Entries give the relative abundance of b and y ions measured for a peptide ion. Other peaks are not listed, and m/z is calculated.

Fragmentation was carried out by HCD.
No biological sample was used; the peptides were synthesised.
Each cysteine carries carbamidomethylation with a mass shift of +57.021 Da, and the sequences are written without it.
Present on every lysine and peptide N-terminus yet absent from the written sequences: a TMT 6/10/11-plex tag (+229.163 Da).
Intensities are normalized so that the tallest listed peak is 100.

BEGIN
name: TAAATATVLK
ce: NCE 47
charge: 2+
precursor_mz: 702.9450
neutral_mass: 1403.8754
mz	Abundance	annotation
331.218	62.01	b1
376.276	100.00	y1
402.255	74.02	b2
473.292	75.98	b3
489.360	32.01	y2
544.329	50.00	b4
588.428	12.00	y3
645.377	37.99	b5
689.476	7.00	y4
716.414	24.00	b6
760.513	3.00	y5
817.462	18.01	b7
861.561	4.00	y6
932.598	2.00	y7
END

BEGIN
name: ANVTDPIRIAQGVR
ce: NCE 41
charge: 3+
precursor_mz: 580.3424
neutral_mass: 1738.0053
mz	Abundance	annotation
175.119	100.00	y1
301.207	15.00	b1
400.248	6.00	y7++
415.250	34.01	b2
456.791	3.00	y8++
459.267	3.00	y4
505.317	85.99	y9++
514.319	21.00	b3
530.305	9.00	y5
615.366	15.00	b4
643.389	9.00	y6
730.393	100.00	b5
799.490	11.00	y7
827.446	3.00	b6
940.530	6.00	b7
1009.627	3.00	y9
END

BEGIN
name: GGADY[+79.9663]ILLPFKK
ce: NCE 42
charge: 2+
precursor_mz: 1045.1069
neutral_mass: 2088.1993
mz	Abundance	annotation
287.192	14.00	b1
344.213	17.00	b2
376.276	30.00	y1
415.250	15.00	b3
530.277	100.00	b4
733.534	16.00	y2
773.307	38.99	b5
880.602	6.00	y3
886.391	33.01	b6
977.655	79.00	y4
999.475	33.01	b7
1090.739	13.00	y5
1112.559	10.00	b8
1203.823	6.00	y6
END

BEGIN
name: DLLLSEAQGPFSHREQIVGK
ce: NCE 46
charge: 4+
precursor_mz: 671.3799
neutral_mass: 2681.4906
mz	Abundance	annotation
345.197	40.99	b1
376.276	21.00	y1
433.297	32.01	y2
458.281	74.02	b2
529.830	4.00	y7++
532.366	23.00	y3
571.365	100.00	b3
598.359	5.00	y8++
641.875	10.00	y9++
645.450	6.00	y4
684.449	37.01	b4
715.409	8.00	y10++
763.936	6.00	y11++
771.481	15.00	b5
773.508	4.00	y5
792.446	11.00	y12++
856.476	2.00	y13++
900.524	11.00	b6
902.551	6.00	y6
971.561	4.00	b7
END

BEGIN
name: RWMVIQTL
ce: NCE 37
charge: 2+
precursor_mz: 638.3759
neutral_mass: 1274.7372
mz	Abundance	annotation
132.102	24.00	y1
233.150	29.00	y2
361.208	3.00	y3
386.271	11.00	b1
401.733	42.99	b4++
458.275	49.00	b5++
522.305	100.00	b6++
572.351	6.00	b2
572.829	20.00	b7++
703.391	16.00	b3
802.460	37.99	b4
915.544	31.01	b5
1043.602	16.00	b6
END

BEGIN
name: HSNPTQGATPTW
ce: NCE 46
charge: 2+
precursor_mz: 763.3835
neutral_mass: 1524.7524
mz	Abundance	annotation
205.097	26.00	y1
306.145	37.01	y2
367.229	49.00	b1
403.198	8.00	y3
454.261	37.01	b2
476.246	4.00	b7++
504.245	1.00	y4
568.304	100.00	b3
665.357	9.00	b4
766.405	10.00	b5
894.463	8.00	b6
951.485	11.00	b7
1022.522	3.00	b8
END

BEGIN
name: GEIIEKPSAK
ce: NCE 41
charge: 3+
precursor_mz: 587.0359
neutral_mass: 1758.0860
mz	Abundance	annotation
287.192	8.00	b1
376.276	20.00	y1
416.234	38.99	b2
447.313	14.00	y2
494.831	22.00	y5++
529.318	37.99	b3
534.345	13.00	y3
559.353	13.00	y6++
564.855	25.00	b6++
613.381	6.00	b7++
615.895	14.00	y7++
631.398	100.00	y4
642.402	25.00	b4
656.897	9.00	b8++
672.437	11.00	y8++
692.416	5.00	b9++
736.958	3.00	y9++
771.445	35.01	b5
988.656	6.00	y5
1117.698	3.00	y6
1230.782	2.00	y7
END

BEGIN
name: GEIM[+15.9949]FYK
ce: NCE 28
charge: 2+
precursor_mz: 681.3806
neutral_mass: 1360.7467
mz	Abundance	annotation
287.192	21.00	b1
376.276	64.01	y1
416.234	100.00	b2
529.318	54.00	b3
539.339	42.99	y2
676.354	11.00	b4
686.407	41.99	y3
823.422	8.00	b5
833.443	8.00	y4
946.527	4.00	y5
986.485	8.00	b6
END

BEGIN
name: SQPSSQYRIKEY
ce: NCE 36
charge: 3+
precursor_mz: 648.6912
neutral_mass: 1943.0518
mz	Abundance	annotation
182.081	1.85	y1
317.202	29.64	b1
445.261	98.14	b2
469.287	3.70	y5++
550.819	7.41	y6++
582.304	16.66	b8++
614.848	3.70	y7++
629.346	35.18	b4
658.364	11.11	y8++
668.382	55.57	y3
701.880	9.26	y9++
716.378	31.47	b5
750.406	100.00	y10++
781.466	46.29	y4
814.436	37.04	y11++
844.436	44.43	b6
1007.500	9.26	b7
1100.630	3.70	y6
1315.721	3.70	y8
1402.753	3.70	y9
1499.806	20.37	y10
END

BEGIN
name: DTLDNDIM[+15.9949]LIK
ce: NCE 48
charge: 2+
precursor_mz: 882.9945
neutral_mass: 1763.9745
mz	Abundance	annotation
345.197	91.99	b1
376.276	64.01	y1
446.245	60.01	b2
489.360	24.00	y2
559.329	23.00	b3
602.444	9.00	y3
674.356	74.02	b4
788.399	14.00	b5
903.426	100.00	b6
1016.510	9.00	b7
END